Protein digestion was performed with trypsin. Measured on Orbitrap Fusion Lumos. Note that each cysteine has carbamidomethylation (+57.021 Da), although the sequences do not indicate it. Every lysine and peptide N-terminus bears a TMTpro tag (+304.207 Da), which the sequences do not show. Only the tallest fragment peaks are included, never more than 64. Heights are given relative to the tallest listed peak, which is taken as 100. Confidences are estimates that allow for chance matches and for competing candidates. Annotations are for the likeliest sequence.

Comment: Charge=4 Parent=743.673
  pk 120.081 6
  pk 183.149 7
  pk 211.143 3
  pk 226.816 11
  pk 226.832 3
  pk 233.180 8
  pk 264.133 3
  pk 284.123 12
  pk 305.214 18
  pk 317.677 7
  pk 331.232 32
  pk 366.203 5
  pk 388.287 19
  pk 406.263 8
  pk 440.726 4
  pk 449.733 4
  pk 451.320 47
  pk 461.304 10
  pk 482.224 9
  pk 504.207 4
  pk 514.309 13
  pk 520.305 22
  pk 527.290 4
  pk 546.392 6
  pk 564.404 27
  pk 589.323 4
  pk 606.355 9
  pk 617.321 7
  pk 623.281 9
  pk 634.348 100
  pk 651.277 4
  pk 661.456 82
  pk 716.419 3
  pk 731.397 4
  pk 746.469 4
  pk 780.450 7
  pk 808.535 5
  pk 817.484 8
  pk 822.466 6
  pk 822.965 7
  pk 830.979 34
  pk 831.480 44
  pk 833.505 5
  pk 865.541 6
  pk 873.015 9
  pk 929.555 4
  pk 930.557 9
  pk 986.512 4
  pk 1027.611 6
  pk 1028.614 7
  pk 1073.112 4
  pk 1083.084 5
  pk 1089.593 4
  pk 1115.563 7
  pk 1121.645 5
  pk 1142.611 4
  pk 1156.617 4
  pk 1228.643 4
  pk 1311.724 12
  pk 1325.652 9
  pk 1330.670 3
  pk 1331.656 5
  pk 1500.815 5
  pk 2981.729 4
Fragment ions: 451.320 [y(1)], 564.404 [y(2)], 661.456 [y(3)], 331.232 [y(3)^2], 865.541 [y(5)], 1028.614 [y(6)], 1311.724 [y(9)], 406.263 [b(1)], 520.305 [b(2)], 634.348 [b(3)], 731.397 [b(4)], 986.512 [b(7)], 1115.563 [b(8)], 1228.643 [b(9)], 830.979 [b(10)^2], 546.392 [y(2)-18], 617.321 [b(3)-17], 822.466 [b(10)-17^2], 606.355 [a(3)], 183.149 [int. PL-28], 211.143 [int. PL], 284.123 [int. PGE], 482.224 [int. PPSAQ(+0.98)], 504.207 [int. PGEYG], 651.277 [int. PGEYGF], 746.469 [int. AQ(+0.98)IK], 930.557 [int. PSAQ(+0.98)IK], 120.081 [F immonium], 305.214 [whole tag], 822.965 [b(10)-17^2 M+1], 831.480 [b(10)^2 M+1]
Suggested sequence: TNNPPSAQ(+0.98)IKPGEYGFPLK (secure, 98%)
Calculated monoisotopic mass: 2970.6636 Da | Matched intensity: 73% | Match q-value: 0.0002 | Order not fixed by the main ion series: P5-A7, P11-E13, G15-F16